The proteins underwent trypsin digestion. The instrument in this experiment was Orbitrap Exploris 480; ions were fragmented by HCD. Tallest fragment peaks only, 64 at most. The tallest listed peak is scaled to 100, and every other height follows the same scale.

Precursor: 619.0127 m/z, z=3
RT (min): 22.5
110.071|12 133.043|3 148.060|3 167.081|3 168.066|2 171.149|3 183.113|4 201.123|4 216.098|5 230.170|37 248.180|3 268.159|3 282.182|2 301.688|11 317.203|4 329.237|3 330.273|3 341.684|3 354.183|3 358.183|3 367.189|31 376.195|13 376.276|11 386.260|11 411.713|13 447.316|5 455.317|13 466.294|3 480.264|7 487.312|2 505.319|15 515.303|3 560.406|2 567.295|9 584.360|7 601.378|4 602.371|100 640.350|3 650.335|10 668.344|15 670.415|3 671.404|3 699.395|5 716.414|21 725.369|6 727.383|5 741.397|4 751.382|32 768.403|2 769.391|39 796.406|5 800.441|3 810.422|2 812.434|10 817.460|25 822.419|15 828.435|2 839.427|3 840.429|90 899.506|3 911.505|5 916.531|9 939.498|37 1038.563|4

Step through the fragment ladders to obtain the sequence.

The precursor has m/z 619.0127 and charge 3+, which gives a neutral mass of 1854.016 Da.

y-ion series, C-terminus onward, starting at 19.018 (water plus a proton):
y1 148.060: +129.042 = E
y2 505.319: +357.259 = K(+229.16)
y3 602.371: +97.052 = P
y4 716.414: +114.043 = N
y5 817.460: +101.046 = T
y6 916.531: +99.071 = V
Remaining mass between the last y ion and MH+: 938.49 = a gap that this step does not resolve

We read the b series from the N-terminus, starting from a proton (1.007):
b1 317.203: +316.196 = S with the terminal +229.16
b2 480.264: +163.061 = Y
b3 567.295: +87.031 = S
b4 668.344: +101.049 = T
b5 769.391: +101.047 = T
b6 840.429: +71.038 = A
b7 939.498: +99.069 = V
b8 1038.563: +99.065 = V

[+229.1629]-SYSTTAVVTNPK[+229.1629]E, calculated mass 1854.014 Da, is the peptide that was matched.

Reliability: near certain, 99%
Fragment assignments: 148.060: y1, 183.113: internal VT-H2O, 201.123: internal VT, 216.098: internal TN, 230.170: intact tag, 301.688: y3++, 317.203: b1, 455.317: internal PK[+229.1629], 480.264: b2, 487.312: y2-H2O, 505.319: y2, 567.295: b3, 584.360: y3-H2O, 602.371: y3, 640.350: a4, 650.335: b4-H2O, 668.344: b4, 716.414: y4, 741.397: a5, 751.382: b5-H2O, 769.391: b5, 800.441: y5-NH3, 812.434: a6, 817.460: y5, 822.419: b6-H2O, 840.429: b6, 899.506: y6-NH3, 911.505: a7, 916.531: y6, 939.498: b7, 1038.563: b8